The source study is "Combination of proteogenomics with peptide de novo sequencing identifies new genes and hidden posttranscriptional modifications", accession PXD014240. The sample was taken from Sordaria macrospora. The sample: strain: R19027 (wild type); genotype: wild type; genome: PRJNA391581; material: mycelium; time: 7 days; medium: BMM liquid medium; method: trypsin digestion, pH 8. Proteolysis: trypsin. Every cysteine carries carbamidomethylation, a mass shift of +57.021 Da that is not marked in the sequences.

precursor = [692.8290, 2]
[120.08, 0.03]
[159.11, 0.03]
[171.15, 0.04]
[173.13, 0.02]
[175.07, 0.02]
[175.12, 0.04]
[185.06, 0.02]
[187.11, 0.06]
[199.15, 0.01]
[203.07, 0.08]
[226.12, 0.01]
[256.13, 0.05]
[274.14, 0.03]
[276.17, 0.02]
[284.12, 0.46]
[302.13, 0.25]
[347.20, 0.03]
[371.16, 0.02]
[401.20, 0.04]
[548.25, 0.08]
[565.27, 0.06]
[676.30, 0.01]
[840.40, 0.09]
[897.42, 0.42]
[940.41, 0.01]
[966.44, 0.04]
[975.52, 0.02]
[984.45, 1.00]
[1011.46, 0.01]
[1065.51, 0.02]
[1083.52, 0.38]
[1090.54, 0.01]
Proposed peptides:
* DSVVSGFQW(diox)ATR [0.90]
Calculated mass: 1383.6419 Da | Mass error: +1.1 ppm | Explained intensity: 96% | Bond coverage: 9 of 11 | Protein: Elongation factor 2 (SMACR_00852, A0A8S9A7J5) | Position in protein: 662-673 | Measured neutral mass: 1383.643 Da
Peaks accounted for: 120.08 is immonium F, 159.11 is SV-CO internal, 171.15 is VV-CO internal, 175.07 is a2+, 175.12 is y1+, 185.06 is b2-H2O+, 187.11 is SV internal, 199.15 is VV internal, 203.07 is b2+, 274.14 is a3+, 276.17 is y2+, 284.12 is b3-H2O+, 302.13 is b3+, 347.20 is y3+, 401.20 is b4+, 548.25 is y4-NH3+, 565.27 is y4+, 676.30 is y5-NH3+, 840.40 is y6+, 897.42 is y7+, 966.44 is y8-H2O+, 984.45 is y8+, 1065.51 is y9-H2O+, 1083.52 is y9+